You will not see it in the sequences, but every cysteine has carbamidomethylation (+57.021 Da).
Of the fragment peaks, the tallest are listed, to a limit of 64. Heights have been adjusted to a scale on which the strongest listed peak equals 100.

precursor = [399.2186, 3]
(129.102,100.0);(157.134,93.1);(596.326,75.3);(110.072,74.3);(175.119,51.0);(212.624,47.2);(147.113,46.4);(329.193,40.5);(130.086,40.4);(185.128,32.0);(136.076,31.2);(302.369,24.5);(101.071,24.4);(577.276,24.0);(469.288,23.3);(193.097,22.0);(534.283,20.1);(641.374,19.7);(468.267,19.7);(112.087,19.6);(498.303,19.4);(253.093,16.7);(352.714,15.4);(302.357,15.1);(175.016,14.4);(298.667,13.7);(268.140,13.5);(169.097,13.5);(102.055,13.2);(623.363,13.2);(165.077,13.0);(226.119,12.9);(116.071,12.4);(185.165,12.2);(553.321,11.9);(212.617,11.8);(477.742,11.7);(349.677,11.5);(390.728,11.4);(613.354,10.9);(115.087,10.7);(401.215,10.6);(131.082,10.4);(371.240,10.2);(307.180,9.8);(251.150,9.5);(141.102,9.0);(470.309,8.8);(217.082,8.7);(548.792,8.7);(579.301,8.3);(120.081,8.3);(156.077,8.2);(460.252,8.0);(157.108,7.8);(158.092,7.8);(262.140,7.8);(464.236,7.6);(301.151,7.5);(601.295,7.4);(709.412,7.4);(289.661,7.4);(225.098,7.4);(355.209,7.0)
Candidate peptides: {"VLREPHTSEK": "85%"}
PTMs: none
Formula: C51H86N16O17
Explained intensity: 29%
Protein match: Large ribosomal subunit protein uL23 (rplW, Q5ZYP1)
Cleavage: one end was not made by the enzyme
Fragment assignments:
147.113 y1
464.236 y4
601.295 y5
301.151 y5^2+
349.677 y6^2+
548.792 y9^2+
498.303 b4
129.102 y1-18
130.086 y1-17
185.165 a2
470.309 a4
102.055 immonium E
110.072 immonium H
112.087 immonium R-17

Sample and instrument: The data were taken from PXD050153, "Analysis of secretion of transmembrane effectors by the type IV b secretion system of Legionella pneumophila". The biological material was derived from Legionella pneumophila. Digestion: trypsin. The instrument in this experiment was Q Exactive; ions were fragmented by HCD.